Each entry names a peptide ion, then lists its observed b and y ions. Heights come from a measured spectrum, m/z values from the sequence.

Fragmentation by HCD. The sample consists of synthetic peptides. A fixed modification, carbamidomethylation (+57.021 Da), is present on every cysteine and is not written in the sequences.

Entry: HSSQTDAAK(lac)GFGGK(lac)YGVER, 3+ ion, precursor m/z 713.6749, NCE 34
ion 175.12: 28 (y1); ion 225.10: 9 (b2); ion 304.16: 10 (y2); ion 312.13: 1 (b3); ion 312.16: 8 (y5 2+); ion 364.15: 2 (b7 2+); ion 403.23: 4 (y3); ion 412.22: 3 (y6 2+)
ion 440.19: 7 (b4); ion 440.73: 1 (y7 2+); ion 460.25: 30 (y4); ion 469.24: 3 (y8 2+); ion 499.73: 5 (b9 2+); ion 528.24: 4 (b10 2+); ion 541.24: 4 (b5); ion 542.77: 3 (y9 2+)
ion 623.31: 42 (y5); ion 656.26: 19 (b6); ion 727.30: 24 (b7); ion 798.34: 45 (b8); ion 823.43: 7 (y6); ion 880.45: 29 (y7); ion 937.47: 95 (y8); ion 998.45: 14 (b9)
ion 1055.48: 20 (b10); ion 1084.54: 31 (y9); ion 1141.56: 100 (y10); ion 1202.54: 4 (b11); ion 1259.57: 2 (b12); ion 1316.59: 3 (b13); ion 1341.68: 12 (y11)

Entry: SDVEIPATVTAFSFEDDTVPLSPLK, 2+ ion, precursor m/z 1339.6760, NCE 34
ion 147.11: 27 (y1); ion 203.07: 19 (b2); ion 302.13: 58 (b3); ion 357.25: 60 (y3); ion 431.18: 62 (b4); ion 654.42: 100 (y6); ion 854.53: 19 (y8)

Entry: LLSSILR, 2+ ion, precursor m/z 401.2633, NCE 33
ion 175.12: 25 (y1); ion 227.18: 8 (b2); ion 288.20: 2 (y2); ion 314.21: 1 (b3); ion 401.24: 1 (b4); ion 401.29: 2 (y3); ion 488.32: 11 (y4); ion 575.35: 100 (y5)
ion 688.44: 21 (y6)

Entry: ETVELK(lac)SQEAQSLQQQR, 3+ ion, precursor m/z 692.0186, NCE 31
ion 175.12: 38 (y1); ion 231.10: 22 (b2); ion 280.15: 8 (y4 2+); ion 303.18: 20 (y2); ion 330.17: 17 (b3); ion 336.69: 3 (y5 2+); ion 380.21: 3 (y6 2+); ion 386.71: 3 (b6 2+)
ion 430.22: 4 (b7 2+); ion 431.24: 48 (y3); ion 459.21: 21 (b4); ion 558.77: 4 (b9 2+); ion 559.29: 66 (y4); ion 572.29: 27 (b5); ion 608.31: 1 (y10 2+); ion 651.82: 5 (y11 2+)
ion 672.38: 43 (y5); ion 751.88: 6 (y12 2+); ion 759.41: 100 (y6); ion 772.41: 19 (b6); ion 808.42: 3 (y13 2+); ion 822.41: 3 (b14 2+); ion 859.44: 4 (b7); ion 887.47: 59 (y7)
ion 958.51: 24 (y8); ion 987.50: 3 (b8); ion 1087.55: 9 (y9); ion 1116.54: 5 (b9); ion 1187.58: 3 (b10); ion 1215.61: 3 (y10); ion 1302.64: 8 (y11)

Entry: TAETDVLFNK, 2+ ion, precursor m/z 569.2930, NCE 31
ion 147.11: 58 (y1); ion 173.09: 100 (b2); ion 261.16: 32 (y2); ion 302.13: 37 (b3); ion 408.22: 35 (y3); ion 483.25: 5 (y8 2+); ion 521.31: 36 (y4); ion 620.38: 18 (y5)
ion 735.40: 19 (y6); ion 836.45: 41 (y7); ion 877.43: 5 (b8); ion 965.49: 43 (y8); ion 1036.53: 6 (y9)

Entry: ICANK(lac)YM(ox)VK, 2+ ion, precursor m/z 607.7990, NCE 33
ion 147.11: 30 (y1); ion 246.18: 12 (y2); ion 393.22: 26 (y3); ion 435.72: 4 (y6 2+); ion 556.28: 35 (y4); ion 756.40: 24 (y5); ion 870.44: 50 (y6); ion 941.48: 100 (y7)

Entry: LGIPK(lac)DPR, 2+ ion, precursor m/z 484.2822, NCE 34
ion 171.11: 5 (b2); ion 175.12: 7 (y1); ion 272.17: 100 (y2); ion 284.20: 1 (b3); ion 342.69: 3 (y5 2+); ion 387.20: 1 (y3); ion 399.23: 1 (y6 2+); ion 587.31: 2 (y4)
ion 684.37: 39 (y5); ion 696.39: 1 (b6); ion 797.45: 1 (y6); ion 854.47: 5 (y7)